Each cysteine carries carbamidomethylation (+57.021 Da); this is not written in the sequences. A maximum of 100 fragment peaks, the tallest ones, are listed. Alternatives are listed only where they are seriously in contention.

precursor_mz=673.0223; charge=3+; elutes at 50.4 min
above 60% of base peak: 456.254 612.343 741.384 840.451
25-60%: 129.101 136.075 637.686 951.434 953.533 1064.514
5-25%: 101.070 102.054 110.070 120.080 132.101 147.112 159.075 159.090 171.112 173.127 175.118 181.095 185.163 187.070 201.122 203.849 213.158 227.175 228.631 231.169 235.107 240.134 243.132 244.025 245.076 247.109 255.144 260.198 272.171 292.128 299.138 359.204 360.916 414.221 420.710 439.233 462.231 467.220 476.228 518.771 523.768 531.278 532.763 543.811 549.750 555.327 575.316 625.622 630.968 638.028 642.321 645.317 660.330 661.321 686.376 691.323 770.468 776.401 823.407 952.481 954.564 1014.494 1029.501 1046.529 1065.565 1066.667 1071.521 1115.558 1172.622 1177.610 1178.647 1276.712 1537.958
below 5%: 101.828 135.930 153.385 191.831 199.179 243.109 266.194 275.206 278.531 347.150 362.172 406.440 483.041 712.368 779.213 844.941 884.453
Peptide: EKTTAEYQLLVEGVPSPR (confidence 0.98)
Formula: C89H145N23O30; Precursor error: -3.8 ppm; Explained intensity: 57%; Bond coverage: 12 of 17; Neutral mass: 2016.045 Da; Stretches of unproven order: E1-A5, Y7-Q8
Assignments:
mz,ion
175.118,y1
272.171,y2
359.204,y3
456.254,y4
228.631,y4++
555.327,y5
612.343,y6
741.384,y7
840.451,y8
953.533,y9
531.278,b5
660.330,b6
951.434,b8
476.228,b8++
1064.514,b9
532.763,b9++
1177.610,b10
255.144,y2-NH3
439.233,y4-NH3
240.134,b2-H2O
467.220,b8-H2O++
1046.529,b9-H2O
523.768,b9-H2O++
102.054,a1
159.075,EG-CO internal
185.163,LV-CO internal
187.070,EG internal
199.179,LL-CO internal
213.158,LV internal
227.175,LL internal
292.128,YQ internal
101.070,imm(Q)
136.075,imm(Y)

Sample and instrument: The sample analysed here came from Homo sapiens. The fragments were produced by HCD.